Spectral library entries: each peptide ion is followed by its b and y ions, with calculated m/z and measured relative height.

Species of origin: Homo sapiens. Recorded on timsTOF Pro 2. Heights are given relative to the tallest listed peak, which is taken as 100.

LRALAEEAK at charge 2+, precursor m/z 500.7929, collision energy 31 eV
* 218.150 ... 44 = y2
* 270.192 ... 34 = b2
* 347.193 ... 11 = y3
* 454.314 ... 48 = b4
* 525.351 ... 55 = b5
* 547.272 ... 46 = y5
* 654.393 ... 42 = b6
* 660.356 ... 43 = y6
* 731.393 ... 100 = y7
* 783.436 ... 67 = b7
* 854.473 ... 79 = b8

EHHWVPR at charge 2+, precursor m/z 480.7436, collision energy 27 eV
* 267.109 ... 73 = b2
* 272.172 ... 100 = y2
* 371.240 ... 50 = y3
* 557.319 ... 53 = y4
* 590.247 ... 62 = b4
* 694.378 ... 97 = y5

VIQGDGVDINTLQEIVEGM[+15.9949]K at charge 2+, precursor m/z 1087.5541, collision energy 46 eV
* 341.218 ... 72 = b3
* 351.170 ... 56 = y3
* 480.212 ... 51 = y4
* 513.267 ... 84 = b5
* 570.288 ... 23 = b6
* 579.281 ... 46 = y5
* 669.357 ... 69 = b7
* 692.365 ... 39 = y6
* 784.384 ... 100 = b8
* 821.407 ... 37 = y7
* 897.468 ... 36 = b9
* 949.466 ... 60 = y8
* 1062.550 ... 14 = y9
* 1163.598 ... 40 = y10
* 1277.641 ... 21 = y11
* 1390.725 ... 58 = y12
* 1505.752 ... 11 = y13
* 1694.896 ... 20 = b16

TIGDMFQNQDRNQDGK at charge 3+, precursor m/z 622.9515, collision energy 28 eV
* 215.139 ... 29 = b2
* 387.187 ... 31 = b4
* 601.779 ... 40 = y10 2+
* 675.313 ... 29 = y11 2+
* 798.347 ... 31 = y13 2+
* 826.858 ... 100 = y14 2+
* 1074.492 ... 21 = y9

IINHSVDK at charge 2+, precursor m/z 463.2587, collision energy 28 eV
* 227.175 ... 25 = b2
* 262.140 ... 23 = y2
* 341.218 ... 14 = b3
* 448.240 ... 26 = y4
* 565.309 ... 32 = b5
* 585.299 ... 55 = y5
* 699.342 ... 100 = y6
* 779.405 ... 17 = b7
* 812.426 ... 47 = y7

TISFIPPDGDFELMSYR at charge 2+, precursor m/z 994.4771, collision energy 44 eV
* 302.171 ... 44 = b3
* 449.239 ... 35 = b4
* 562.324 ... 63 = b5
* 659.376 ... 35 = b6
* 669.339 ... 36 = y5
* 871.456 ... 77 = b8
* 1117.498 ... 25 = y9
* 1329.578 ... 21 = y11
* 1426.631 ... 100 = y12
* 1432.699 ... 23 = b13

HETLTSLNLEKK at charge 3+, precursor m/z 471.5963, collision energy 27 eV
* 259.171 ... 64 = y4 2+
* 267.109 ... 50 = b2
* 275.208 ... 100 = y2
* 368.156 ... 46 = b3
* 404.250 ... 50 = y3
* 481.241 ... 30 = b4
* 517.334 ... 24 = y4
* 582.288 ... 53 = b5
* 631.377 ... 96 = y5
* 669.320 ... 76 = b6
* 744.461 ... 40 = y6
* 782.404 ... 27 = b7
* 831.493 ... 37 = y7
* 896.447 ... 17 = b8
* 932.541 ... 22 = y8
* 1009.531 ... 28 = b9
* 1045.625 ... 21 = y9
* 1138.574 ... 28 = b10

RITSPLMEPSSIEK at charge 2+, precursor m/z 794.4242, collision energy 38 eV
* 276.155 ... 68 = y2
* 389.239 ... 100 = y3
* 660.356 ... 78 = y6
* 789.399 ... 68 = y7
* 799.449 ... 78 = b7
* 928.492 ... 54 = b8
* 1112.577 ... 56 = b10
* 1130.576 ... 14 = y10
* 1199.609 ... 51 = b11
* 1312.693 ... 84 = b12
* 1441.736 ... 59 = b13

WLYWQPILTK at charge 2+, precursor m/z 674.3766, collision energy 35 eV
* 300.171 ... 86 = b2
* 463.234 ... 72 = b3
* 571.381 ... 100 = y5
* 699.440 ... 87 = y6
* 885.519 ... 55 = y7
* 1048.583 ... 85 = y8
* 1100.593 ... 73 = b8
* 1161.667 ... 65 = y9